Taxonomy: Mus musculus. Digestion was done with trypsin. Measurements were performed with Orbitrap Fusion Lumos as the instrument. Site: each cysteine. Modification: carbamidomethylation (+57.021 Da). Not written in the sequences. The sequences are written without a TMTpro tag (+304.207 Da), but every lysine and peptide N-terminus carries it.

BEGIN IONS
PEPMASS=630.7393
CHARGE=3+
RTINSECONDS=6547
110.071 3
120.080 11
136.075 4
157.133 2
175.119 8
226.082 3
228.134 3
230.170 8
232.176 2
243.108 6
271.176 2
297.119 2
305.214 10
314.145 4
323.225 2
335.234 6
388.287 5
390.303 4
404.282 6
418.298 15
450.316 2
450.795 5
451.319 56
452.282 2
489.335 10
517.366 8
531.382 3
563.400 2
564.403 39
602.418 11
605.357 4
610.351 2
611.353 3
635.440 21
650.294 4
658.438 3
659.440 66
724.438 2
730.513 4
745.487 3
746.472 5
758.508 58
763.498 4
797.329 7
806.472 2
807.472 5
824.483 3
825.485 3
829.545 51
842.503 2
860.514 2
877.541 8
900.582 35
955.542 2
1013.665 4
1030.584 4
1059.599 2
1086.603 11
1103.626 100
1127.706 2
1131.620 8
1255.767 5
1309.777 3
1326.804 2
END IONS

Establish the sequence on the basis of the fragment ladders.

With m/z 630.7393 and charge 3+, the precursor has a neutral mass of 1889.196 Da.

y series, C-terminal end first, starting from the mass of water plus a proton (19.018):
y1 451.319: +432.301 = K(+304.21)
y2 564.403: +113.084 = L/I
y3 635.440: +71.037 = A
y4 763.498: +128.058 = Q
y5 877.541: +114.043 = N
From the last y ion up to MH+: 1012.66 = a gap, left open

The b series goes from the N-terminus, and its starting value is a proton (1.007):
b1 418.298: +417.291 = L/I with the terminal +304.21
b2 489.335: +71.037 = A
b3 602.418: +113.083 = L/I
b4 659.440: +57.022 = G
b5 758.508: +99.068 = V
b6 829.545: +71.037 = A
b7 900.582: +71.037 = A
b8 1013.665: +113.083 = L/I
b9 1127.706: +114.041 = N
b10 1255.767: +128.061 = Q
b11 1326.804: +71.037 = A
Beyond the last b ion, up to the whole peptide (MH+, less water): 545.39 = perhaps K(+304.21) + L/I (order unknown)

Match = IALGVAAINQAIK, mass (calc.) = 1889.196 Da. The ladders do not distinguish L from I.

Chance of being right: 99%
Assignments:
mz,ion
228.13,internal IN
243.11,internal NQ
305.21,whole tag
314.15,internal NQA
390.30,a(1)
418.30,b(1)
451.32,y(1)
489.34,b(2)
564.40,y(2)
602.42,b(3)
635.44,y(3)
659.44,b(4)
730.51,a(5)
745.49,y(4)-H2O
746.47,y(4)-NH3
758.51,b(5)
763.50,y(4)
829.55,b(6)
860.51,y(5)-NH3
877.54,y(5)
900.58,b(7)
1013.67,b(8)
1127.71,b(9)
1255.77,b(10)
1309.78,b(11)-NH3
1326.80,b(11)